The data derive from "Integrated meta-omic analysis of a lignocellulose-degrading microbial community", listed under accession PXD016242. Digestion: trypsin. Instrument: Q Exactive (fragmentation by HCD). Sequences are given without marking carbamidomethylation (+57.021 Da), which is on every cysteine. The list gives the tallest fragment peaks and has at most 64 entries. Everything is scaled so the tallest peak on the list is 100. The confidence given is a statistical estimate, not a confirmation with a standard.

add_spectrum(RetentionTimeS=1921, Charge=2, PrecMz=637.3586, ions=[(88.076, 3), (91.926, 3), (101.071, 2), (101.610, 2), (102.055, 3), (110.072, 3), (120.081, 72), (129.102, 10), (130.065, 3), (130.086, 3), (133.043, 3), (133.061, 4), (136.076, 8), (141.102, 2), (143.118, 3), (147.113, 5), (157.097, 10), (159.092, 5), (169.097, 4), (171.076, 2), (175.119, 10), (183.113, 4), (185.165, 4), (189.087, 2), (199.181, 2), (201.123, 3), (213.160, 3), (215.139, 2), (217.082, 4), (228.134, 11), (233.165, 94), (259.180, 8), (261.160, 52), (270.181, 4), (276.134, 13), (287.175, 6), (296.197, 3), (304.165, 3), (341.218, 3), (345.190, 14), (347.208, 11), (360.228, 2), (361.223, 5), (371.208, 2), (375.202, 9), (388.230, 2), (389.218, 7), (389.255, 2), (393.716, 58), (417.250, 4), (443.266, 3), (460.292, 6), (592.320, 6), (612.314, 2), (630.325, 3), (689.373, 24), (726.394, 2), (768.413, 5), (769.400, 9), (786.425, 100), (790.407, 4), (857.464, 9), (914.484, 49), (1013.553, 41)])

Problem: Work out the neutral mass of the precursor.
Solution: It comes to 1272.703 Da, via (m/z − 1.00728) × 2.

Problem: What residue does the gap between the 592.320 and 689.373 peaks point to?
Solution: The residue mass of proline (P) is 97.053, which matches the gap of 97.053.

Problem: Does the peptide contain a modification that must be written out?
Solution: No.

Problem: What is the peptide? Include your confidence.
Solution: FIVGAPPGFAAAR (very strong)

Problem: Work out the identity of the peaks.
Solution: imm F = 120.081 | internal VG-CO = 129.102 | internal AP-CO = 141.102 | internal VG = 157.097 | internal AP = 169.097 | y1 = 175.119 | internal IV-CO = 185.165 | internal IV = 213.160 | internal VGA = 228.134 | a2 = 233.165 | b2 = 261.160 | internal IVG = 270.181 | internal GFA = 276.134 | internal IVGA = 341.218 | y7++ = 345.190 | b3 = 360.228 | y4-NH3 = 371.208 | y4 = 388.230 | a4 = 389.255 | y8++ = 393.716 | b4 = 417.250 | y6 = 592.320 | y7 = 689.373 | y8-NH3 = 769.400 | y8 = 786.425 | y9 = 857.464 | y10 = 914.484 | y11 = 1013.553

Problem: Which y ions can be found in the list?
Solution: y1, y4, y6, y7, y8, y9, y10 and y11.